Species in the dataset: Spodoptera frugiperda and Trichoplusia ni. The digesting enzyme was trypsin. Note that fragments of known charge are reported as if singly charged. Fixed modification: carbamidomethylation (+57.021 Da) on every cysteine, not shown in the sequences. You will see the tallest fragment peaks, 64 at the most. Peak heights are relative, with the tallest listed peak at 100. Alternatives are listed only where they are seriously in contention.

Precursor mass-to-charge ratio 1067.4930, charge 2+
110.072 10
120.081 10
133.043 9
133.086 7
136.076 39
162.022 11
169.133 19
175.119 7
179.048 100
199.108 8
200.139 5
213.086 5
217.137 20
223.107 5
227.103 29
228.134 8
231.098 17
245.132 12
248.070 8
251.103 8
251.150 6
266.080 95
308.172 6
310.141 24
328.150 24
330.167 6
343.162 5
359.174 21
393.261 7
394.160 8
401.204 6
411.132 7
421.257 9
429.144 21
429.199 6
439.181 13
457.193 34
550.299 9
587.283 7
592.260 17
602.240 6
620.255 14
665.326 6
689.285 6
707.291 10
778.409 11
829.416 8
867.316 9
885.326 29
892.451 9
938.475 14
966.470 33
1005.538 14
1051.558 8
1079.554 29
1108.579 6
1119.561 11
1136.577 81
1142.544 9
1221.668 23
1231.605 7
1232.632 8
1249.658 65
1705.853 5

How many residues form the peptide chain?
It contains 18 residues.

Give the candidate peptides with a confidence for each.
LMNLDLEHLGIPETEYSC
Chance of being right: 99%

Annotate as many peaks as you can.
179.048: y1 | 266.080: y2 | 429.144: y3 | 885.326: y7 | 245.132: b2 | 359.174: b3 | 587.283: b5 | 829.416: b7 | 966.470: b8 | 1079.554: b9 | 1136.577: b10 | 1249.658: b11 | 1705.853: b15 | 248.070: y2-H2O | 411.132: y3-H2O | 867.316: y7-H2O | 1232.632: b11-NH3 | 217.137: a2 | 938.475: a8 | 1051.558: a9 | 1108.579: a10 | 1221.668: a11 | 199.108: internal PE-CO | 200.139: internal NL-CO | 213.086: internal ET-H2O | 223.107: internal YS-CO | 227.103: internal PE | 228.134: internal NL | 231.098: internal ET | 251.103: internal YS | 251.150: internal HL | 308.172: internal HLG | 310.141: internal PET-H2O | 328.150: internal PET | 343.162: internal NLD | 394.160: internal TEY | 421.257: internal HLGI | 457.193: internal PETE | 620.255: internal PETEY | 707.291: internal PETEYS | 110.072: immonium H | 133.043: immonium C(cam) | 136.076: immonium Y